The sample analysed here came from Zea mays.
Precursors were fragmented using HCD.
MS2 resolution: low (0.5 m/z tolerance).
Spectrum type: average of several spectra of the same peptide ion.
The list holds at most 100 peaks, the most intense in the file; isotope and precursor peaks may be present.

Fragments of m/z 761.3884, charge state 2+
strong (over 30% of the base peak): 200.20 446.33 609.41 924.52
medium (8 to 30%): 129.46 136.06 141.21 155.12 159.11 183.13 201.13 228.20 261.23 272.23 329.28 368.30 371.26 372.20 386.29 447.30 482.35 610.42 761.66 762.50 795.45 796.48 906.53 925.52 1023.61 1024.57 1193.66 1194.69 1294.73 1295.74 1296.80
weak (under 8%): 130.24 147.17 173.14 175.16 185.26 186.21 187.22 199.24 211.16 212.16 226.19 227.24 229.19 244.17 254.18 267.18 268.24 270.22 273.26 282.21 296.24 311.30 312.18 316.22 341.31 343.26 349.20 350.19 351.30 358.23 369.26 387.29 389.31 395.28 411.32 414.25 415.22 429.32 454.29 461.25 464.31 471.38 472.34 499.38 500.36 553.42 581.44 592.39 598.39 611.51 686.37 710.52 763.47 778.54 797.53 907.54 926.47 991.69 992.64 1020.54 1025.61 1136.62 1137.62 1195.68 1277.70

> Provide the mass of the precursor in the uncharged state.
The calculation (m/z − 1.00728) × 2 returns 1520.762 Da.

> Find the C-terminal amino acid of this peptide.
Lysine, K.

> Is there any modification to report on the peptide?
No, there is none to report.

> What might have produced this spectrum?
NITGLVEWYGQNK - 99%

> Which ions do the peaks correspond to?
136.06 immonium Y, 147.17 y1, 159.11 immonium W, 200.20 a2, 211.16 b2-NH3, 228.20 b2, 244.17 y2-NH3, 261.23 y2, 311.30 b3-H2O, 312.18 b3-NH3, 329.28 b3, 358.23 a4, 368.30 b4-H2O, 371.26 y3-H2O, 372.20 y3-NH3, 386.29 b4, 387.29 b4 13C, 389.31 y3, 429.32 y4-NH3, 446.33 y4, 447.30 y4 13C, 471.38 a5, 482.35 b5-NH3, 499.38 b5, 581.44 b6-NH3, 592.39 y5-NH3, 598.39 b6, 609.41 y5, 610.42 y5 13C, 710.52 b7-NH3, 795.45 y6, 796.48 y6 13C, 906.53 y7-H2O, 924.52 y7, 925.52 y7 13C, 1023.61 y8, 1024.57 y8 13C, 1136.62 y9, 1193.66 y10, 1194.69 y10 13C, 1277.70 y11-NH3, 1294.73 y11, 1295.74 y11 13C

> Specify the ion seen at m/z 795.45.
m/z 795.45, ion y6, the last 6 residues (WYGQNK), charge 1+.

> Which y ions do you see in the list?
y1, y2, y3, y4, y5, y6, y7, y8, y9, y10 and y11.

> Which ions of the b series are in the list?
b2, b3, b4, b5 and b6.